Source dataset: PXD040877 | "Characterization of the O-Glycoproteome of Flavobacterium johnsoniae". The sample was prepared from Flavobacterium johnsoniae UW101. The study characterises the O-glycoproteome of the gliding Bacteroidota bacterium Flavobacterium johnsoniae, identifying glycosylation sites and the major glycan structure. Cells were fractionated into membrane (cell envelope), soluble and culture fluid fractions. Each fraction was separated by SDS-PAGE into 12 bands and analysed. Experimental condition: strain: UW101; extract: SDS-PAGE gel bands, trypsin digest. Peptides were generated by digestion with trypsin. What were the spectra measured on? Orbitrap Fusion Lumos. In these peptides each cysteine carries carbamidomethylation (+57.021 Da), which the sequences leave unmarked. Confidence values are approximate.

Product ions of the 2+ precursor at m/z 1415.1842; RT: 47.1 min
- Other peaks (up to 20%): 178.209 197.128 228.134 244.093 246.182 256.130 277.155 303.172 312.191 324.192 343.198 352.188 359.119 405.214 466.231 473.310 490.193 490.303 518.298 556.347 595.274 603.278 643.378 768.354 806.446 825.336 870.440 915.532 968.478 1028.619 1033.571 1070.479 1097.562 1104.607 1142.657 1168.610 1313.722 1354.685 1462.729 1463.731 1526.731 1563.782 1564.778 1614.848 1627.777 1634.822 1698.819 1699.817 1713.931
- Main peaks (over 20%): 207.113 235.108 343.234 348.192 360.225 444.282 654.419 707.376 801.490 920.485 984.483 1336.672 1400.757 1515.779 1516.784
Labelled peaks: 246.182 y2 | 360.225 y3 | 473.310 y4 | 707.376 y6 | 870.440 y7 | 984.483 y8 | 1097.562 y9 | 1168.610 y10 | 1354.685 y11 | 1526.731 y13 | 1627.777 y14 | 1698.819 y15 | 235.108 b2 | 348.192 b3 | 518.298 b5 | 968.478 b9 | 343.198 y3-NH3 | 556.347 y5-CH4SO | 643.378 y6-CH4SO | 806.446 y7-CH4SO | 920.485 y8-CH4SO | 1033.571 y9-CH4SO | 1104.607 y10-CH4SO | 1336.672 y11-H2O | 1462.729 y13-CH4SO | 1563.782 y14-CH4SO | 1634.822 y15-CH4SO | 207.113 a2 | 490.303 a5 | 1463.731 y13-CH4SO 13C | 1564.778 y14-CH4SO 13C | 1699.817 y15 13C
Candidates:
#1 AYIIGSEFSYATGDWAINYSM[Oxidation]INVK (prob. 90%)
Error: +6.0 ppm | Matched intensity: 49% | Bond coverage: 16 of 24 | Protein: Hypothetical lipoprotein (Fjoh_1874, A5FIR7) | Protein positions: 281-305 | Organism: Flavobacterium johnsoniae | Observed mass: 2828.354 Da | Order taken from the database: A1-Y2, I4-G5, S6-S9, G13-D14, S20-M21, V24-K25